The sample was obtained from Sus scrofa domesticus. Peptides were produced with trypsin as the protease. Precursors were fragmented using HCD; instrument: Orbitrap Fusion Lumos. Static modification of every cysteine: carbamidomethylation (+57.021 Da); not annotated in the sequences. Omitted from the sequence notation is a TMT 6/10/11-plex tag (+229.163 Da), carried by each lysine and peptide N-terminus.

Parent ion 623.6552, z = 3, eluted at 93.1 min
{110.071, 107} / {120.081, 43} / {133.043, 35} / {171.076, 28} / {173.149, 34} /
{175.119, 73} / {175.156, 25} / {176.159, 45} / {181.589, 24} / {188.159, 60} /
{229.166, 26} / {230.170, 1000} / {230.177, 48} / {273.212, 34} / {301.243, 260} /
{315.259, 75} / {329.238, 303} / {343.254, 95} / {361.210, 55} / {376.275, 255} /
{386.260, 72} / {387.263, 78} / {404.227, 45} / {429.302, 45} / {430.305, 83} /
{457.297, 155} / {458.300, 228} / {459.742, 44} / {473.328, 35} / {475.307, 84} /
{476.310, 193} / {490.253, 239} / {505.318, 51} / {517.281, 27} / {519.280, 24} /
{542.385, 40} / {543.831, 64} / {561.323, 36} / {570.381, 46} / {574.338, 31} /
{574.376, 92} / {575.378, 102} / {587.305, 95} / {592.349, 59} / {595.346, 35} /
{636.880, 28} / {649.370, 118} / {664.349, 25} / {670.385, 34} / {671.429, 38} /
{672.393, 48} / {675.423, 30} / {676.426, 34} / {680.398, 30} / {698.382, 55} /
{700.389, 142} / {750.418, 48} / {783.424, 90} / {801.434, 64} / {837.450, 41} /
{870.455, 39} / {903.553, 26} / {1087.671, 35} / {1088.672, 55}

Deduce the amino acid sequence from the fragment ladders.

Taking the precursor at m/z 623.6552 with its charge of 3+, we get a neutral mass of 1867.944 Da.

y series from the C-terminal end, starting value H2O + H+ (19.018):
y1 376.275: +357.257 = K(+229.16)
y2 505.318: +129.043 = E
y3 592.349: +87.031 = S
y4 649.370: +57.021 = G
y5 750.418: +101.048 = T
y6 837.450: +87.032 = S
Going from the last y ion to the whole peptide (MH+): 1031.50 = a gap (residues unknown)

b series read N-terminus first; origin at a proton (1.007):
b1 361.210: +360.203 = M with the terminal +229.16
b2 490.253: +129.043 = E
b3 587.305: +97.052 = P
b4 700.389: +113.084 = L/I
b5 801.434: +101.045 = T

Between the cleavages of b 801.434 and y 837.450, by the precursor mass: 231.07 = a gap (could be A + C(+57.02), in either order)

The steps fix MEPLT{231.07}STGSEK, where a mass stands for residues that they leave open. Each L may be isoleucine.

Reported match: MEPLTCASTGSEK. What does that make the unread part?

C[Carbamidomethyl]A accounts for the 231.07 gap (calc. 231.068).
Calculated mass 1867.943 Da; observed 1867.944 Da.

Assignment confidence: 0.99
Ions assigned: imm(C(cam)) 133.043, intact tag 230.170, b1 361.210, y1 376.275, b2 490.253, y2 505.318, y3-H2O 574.338, b3 587.305, y3 592.349, y4 649.370, a4 672.393, b4 700.389, y5 750.418, b5-H2O 783.424, b5 801.434, y6 837.450